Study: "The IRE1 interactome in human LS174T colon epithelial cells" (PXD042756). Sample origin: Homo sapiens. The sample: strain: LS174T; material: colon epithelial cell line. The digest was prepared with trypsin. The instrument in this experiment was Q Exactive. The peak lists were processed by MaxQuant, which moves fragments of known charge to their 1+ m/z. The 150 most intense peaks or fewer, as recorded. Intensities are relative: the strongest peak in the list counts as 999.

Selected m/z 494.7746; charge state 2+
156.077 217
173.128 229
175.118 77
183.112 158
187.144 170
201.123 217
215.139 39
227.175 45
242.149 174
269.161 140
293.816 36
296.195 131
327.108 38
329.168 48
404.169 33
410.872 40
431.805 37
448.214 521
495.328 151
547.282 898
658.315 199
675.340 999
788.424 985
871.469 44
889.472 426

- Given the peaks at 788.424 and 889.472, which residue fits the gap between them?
  Peak-to-peak difference 101.048; matches threonine (T), residue mass 101.048.

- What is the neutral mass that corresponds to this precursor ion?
  Subtract 1.00728 from the m/z and multiply the result by 2: 987.535 Da.

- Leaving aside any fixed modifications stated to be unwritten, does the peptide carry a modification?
  Modifications to report: none.

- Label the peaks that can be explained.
    675.340 y6
  788.424 y7
  547.282 y5
  448.214 y4
  889.472 y8
  173.128 a2
  201.123 b2
  658.315 y6-NH3
  242.149 int. LQ
  187.144 int. TL-CO
  183.112 b2-H2O
  296.195 b3-H2O
  175.118 y1
  329.168 y6-H2O^2
  871.469 y8-H2O
  215.139 int. TL

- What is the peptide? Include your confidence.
  VTLQVSGER - almost certain

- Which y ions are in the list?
  y1, y4, y5, y6, y7 and y8.

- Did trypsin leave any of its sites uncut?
  No missed sites.